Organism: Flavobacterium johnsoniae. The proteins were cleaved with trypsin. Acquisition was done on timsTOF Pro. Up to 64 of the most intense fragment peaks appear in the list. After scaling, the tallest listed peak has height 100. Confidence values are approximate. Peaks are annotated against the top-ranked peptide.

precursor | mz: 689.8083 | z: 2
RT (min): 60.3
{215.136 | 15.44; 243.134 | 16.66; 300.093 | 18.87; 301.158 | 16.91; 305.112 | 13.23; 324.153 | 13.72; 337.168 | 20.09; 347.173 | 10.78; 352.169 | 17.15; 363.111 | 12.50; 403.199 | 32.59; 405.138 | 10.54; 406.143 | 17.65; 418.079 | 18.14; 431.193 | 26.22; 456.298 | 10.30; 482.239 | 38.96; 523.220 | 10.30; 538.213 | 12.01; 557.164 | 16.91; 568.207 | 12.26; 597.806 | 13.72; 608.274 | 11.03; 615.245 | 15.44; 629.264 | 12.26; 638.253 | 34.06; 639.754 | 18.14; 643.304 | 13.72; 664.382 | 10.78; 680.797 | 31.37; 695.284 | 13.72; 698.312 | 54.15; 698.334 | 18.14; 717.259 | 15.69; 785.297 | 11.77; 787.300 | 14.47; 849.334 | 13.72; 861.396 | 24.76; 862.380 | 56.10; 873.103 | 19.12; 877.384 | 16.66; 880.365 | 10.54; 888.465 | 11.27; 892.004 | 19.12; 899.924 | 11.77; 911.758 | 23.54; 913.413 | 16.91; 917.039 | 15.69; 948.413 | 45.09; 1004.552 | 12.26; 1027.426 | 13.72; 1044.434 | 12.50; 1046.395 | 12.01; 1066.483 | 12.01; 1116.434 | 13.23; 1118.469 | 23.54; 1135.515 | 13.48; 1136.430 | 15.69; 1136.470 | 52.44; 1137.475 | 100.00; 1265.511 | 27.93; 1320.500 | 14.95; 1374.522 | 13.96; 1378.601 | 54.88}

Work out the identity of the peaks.
y4 482.239
y6 698.312
y8 948.413
y10 1136.470
y11 1265.511
b2 243.134
b4 431.193
b9 1044.434
y10-H2O 1118.469
a2 215.136
a4 403.199
p-H2O++ 680.797
p 1378.601

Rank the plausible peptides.
LEGMSYSQ(deam)FMGK (near certain, 98%)

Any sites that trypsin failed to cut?
No missed cleavages.